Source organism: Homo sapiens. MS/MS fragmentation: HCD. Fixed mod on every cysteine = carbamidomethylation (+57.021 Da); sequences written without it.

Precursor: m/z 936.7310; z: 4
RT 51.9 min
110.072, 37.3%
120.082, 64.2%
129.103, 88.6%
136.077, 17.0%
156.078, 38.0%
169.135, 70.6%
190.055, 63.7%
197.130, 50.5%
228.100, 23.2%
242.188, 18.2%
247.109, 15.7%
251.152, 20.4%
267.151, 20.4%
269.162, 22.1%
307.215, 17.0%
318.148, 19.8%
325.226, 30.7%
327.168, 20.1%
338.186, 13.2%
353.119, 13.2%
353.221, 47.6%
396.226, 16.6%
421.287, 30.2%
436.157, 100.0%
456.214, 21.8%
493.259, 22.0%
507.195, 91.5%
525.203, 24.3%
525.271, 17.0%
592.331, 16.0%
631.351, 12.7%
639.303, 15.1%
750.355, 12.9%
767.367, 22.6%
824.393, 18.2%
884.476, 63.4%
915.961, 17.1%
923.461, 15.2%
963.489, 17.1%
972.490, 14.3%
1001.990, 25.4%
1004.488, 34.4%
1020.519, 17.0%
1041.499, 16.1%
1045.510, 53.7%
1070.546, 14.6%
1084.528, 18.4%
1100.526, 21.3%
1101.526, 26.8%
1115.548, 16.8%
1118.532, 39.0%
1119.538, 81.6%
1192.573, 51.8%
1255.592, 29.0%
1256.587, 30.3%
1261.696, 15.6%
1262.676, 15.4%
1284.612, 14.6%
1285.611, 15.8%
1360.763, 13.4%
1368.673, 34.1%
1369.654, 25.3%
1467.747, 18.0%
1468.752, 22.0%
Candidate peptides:
* LKPVPVAQENQGVFFSGDSYLVLHNGPEEVSHLH: 90%
PTMs: none | Calculated mass: 3742.8744 Da | Mass error: +5.5 ppm | Intensity explained: 42% | Cleavages seen: 16 of 33 | Source protein: Macrophage-capping protein (CAPG, P40121) | Protein positions: 29-62 | Taxon: Homo sapiens
Peak annotations:
- H immonium, 110.072
- F immonium, 120.082
- y3^3+, 136.077
- y1, 156.078
- b2, 242.188
- y2-H2O, 251.152
- y2, 269.162
- int KPV, 325.226
- int SHL, 338.186
- int PVAQ, 396.226
- b4-NH3, 421.287
- y4, 493.259
- int PVAQE, 525.271
- y5, 592.331
- b12^2+, 631.351
- y16^2+, 915.961
- y18^2+, 1001.990
- y9, 1004.488
- y19^2+, 1045.510
- y10-H2O, 1100.526
- y10-H2O M+1, 1101.526
- y10, 1118.532
- y21^2+, 1192.573
- y11, 1255.592
- y11 M+1, 1256.587
- b12, 1261.696
- b13, 1360.763
- y12, 1368.673
- y13, 1467.747
- y13 M+1, 1468.752